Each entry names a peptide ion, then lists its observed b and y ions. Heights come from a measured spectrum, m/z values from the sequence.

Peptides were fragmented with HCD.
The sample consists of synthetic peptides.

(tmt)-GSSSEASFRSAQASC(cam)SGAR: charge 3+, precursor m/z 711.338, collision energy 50
175.119	100	y1
246.156	6	y2
287.192	17	b1
303.178	12	y3
374.224	10	b2
390.210	19	y4
461.256	24	b3
548.288	42	b4
550.240	10	y5
569.788	6	b9++
637.272	13	y6
648.823	7	b11++
677.330	87	b5
708.309	21	y7
712.852	13	b12++
748.367	43	b6
835.399	33	b7
836.368	22	y8
907.405	22	y9
982.468	8	b8
994.437	20	y10

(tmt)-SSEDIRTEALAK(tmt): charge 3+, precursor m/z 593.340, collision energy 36
317.202	1	b1
376.276	3	y1
447.313	6	y2
459.248	3	b6++
509.316	1	y7++
533.277	3	b3
560.397	4	y3
565.858	100	y8++
574.293	3	b8++
623.372	1	y9++
631.434	6	y4
648.304	48	b4
666.354	1	b10++
701.872	1	b11++
731.409	1	y11++
760.477	2	y5
761.388	1	b5
861.524	4	y6

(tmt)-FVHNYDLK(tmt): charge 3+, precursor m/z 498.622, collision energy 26
307.187	40	b3++
364.208	100	b4++
376.276	35	y1
377.239	2	b1
384.229	3	y4++
441.250	3	y5++
445.740	30	b5++
476.307	27	b2
489.360	50	y2
503.253	64	b6++
509.780	4	y6++
559.795	6	b7++
604.387	67	y3
613.366	30	b3
727.409	4	b4
767.450	33	y4
881.493	11	y5
1005.499	1	b6

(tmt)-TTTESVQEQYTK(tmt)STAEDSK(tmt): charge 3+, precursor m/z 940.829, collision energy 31
331.218	20	b1
463.308	100	y2
662.356	40	b4
848.456	20	b6
858.464	40	y11++
879.462	20	y6
927.996	40	b12++
966.494	40	y7
971.512	20	b13++
987.015	20	y13++
1080.065	20	y15++
1105.557	20	b8
1179.589	100	b17++
1245.634	20	y18++

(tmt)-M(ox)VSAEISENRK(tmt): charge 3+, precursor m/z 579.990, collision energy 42
266.692	5	y2++
323.714	100	y3++
376.276	69	y1
377.206	14	b1
388.235	18	y4++
431.751	11	y5++
476.274	7	b2
488.293	77	y6++
532.377	1	y2
552.814	8	y7++
563.306	7	b3
588.333	35	y8++
631.849	41	y9++
634.343	9	b4
646.420	7	y3
681.383	54	y10++
763.386	19	b5
775.462	4	y4
862.494	15	y5
876.470	1	b6
975.578	7	y6
1104.621	5	y7
1175.658	5	y8
1262.690	11	y9

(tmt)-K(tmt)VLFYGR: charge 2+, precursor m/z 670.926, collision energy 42
175.119	100	y1
232.140	45	y2
395.204	15	y3
473.828	25	b4++
542.272	15	y4
555.360	5	b5++
583.871	6	b6++
587.428	45	b1
655.356	13	y5
686.497	23	b2
754.425	13	y6
799.581	16	b3
946.649	11	b4

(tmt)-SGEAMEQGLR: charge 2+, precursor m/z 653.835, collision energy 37
175.119	100	y1
288.203	7	y2
317.202	25	b1
345.224	12	y3
374.224	8	b2
473.283	70	y4
503.266	50	b3
574.303	79	b4
602.326	9	y5
705.344	81	b5
733.366	13	y6
804.403	49	y7
834.386	81	b6
933.446	10	y8
962.445	32	b7
990.467	38	y9
1019.467	61	b8

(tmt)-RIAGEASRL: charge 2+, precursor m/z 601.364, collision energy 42
132.102	10	y1
288.203	8	y2
314.211	3	b4++
375.235	6	y3
378.732	37	b5++
386.271	69	b1
414.250	19	b6++
446.272	56	y4
457.766	27	b7++
499.355	3	b2
535.817	100	b8++
570.393	3	b3
627.414	12	b4
632.336	17	y6
703.373	81	y7
756.457	52	b5
816.457	63	y8
827.494	12	b6
914.526	44	b7

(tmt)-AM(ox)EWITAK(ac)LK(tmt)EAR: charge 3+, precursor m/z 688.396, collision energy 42
175.119	91	y1
246.156	100	y2
301.207	47	b1
375.199	13	y3
423.274	5	y5++
448.243	7	b2
508.327	5	y6++
543.845	19	y7++
577.285	22	b3
594.369	11	y8++
650.911	11	y9++
732.457	13	y4
743.951	21	y10++
763.365	14	b4
808.472	15	y11++
845.541	16	y5
1015.646	17	y6
1086.683	19	y7
1187.731	42	y8
1300.815	16	y9

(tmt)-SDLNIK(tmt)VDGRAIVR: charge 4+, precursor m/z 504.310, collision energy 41
175.119	30	y1
274.187	3	y2
307.708	1	y5++
317.202	3	b1
336.219	100	y6++
387.271	4	y3
393.733	16	y7++
432.229	23	b2
443.267	1	y8++
458.309	13	y4
519.644	4	b10+++
528.337	6	y12+++
543.323	2	b11+++
545.313	9	b3
565.353	15	b6++
581.017	2	b12+++
614.040	4	b13+++
614.887	4	b7++
659.356	17	b4
671.431	3	y6
672.400	25	b8++
700.911	1	b9++
772.440	5	b5
786.458	2	y7

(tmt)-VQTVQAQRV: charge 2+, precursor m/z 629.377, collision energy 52
118.086	4	y1
274.187	12	y2
301.174	6	y5++
329.239	74	b1
402.246	5	y3
457.297	96	b2
473.283	9	y4
558.345	100	b3
601.342	12	y5
657.413	36	b4
700.410	5	y6
785.472	18	b5
801.458	3	y7
856.509	3	b6
929.516	8	y8

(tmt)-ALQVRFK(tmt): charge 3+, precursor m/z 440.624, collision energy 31
262.176	8	y2++
301.207	19	b1
340.226	3	y3++
376.276	59	y1
389.760	5	y4++
399.263	43	b5++
414.291	46	b2
453.790	5	y5++
472.798	5	b6++
510.332	19	y6++
523.344	100	y2
542.350	76	b3
641.418	16	b4

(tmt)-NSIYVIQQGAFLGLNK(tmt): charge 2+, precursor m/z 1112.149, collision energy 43
344.213	38	b1
376.276	41	y1
431.245	100	b2
490.319	24	y2
544.329	83	b3
603.403	10	y3
660.424	25	y4
707.393	98	b4
773.508	9	y5
806.461	61	b5
919.545	14	b6
920.577	12	y6
1047.604	6	b7
1048.635	11	y8
1176.694	4	y9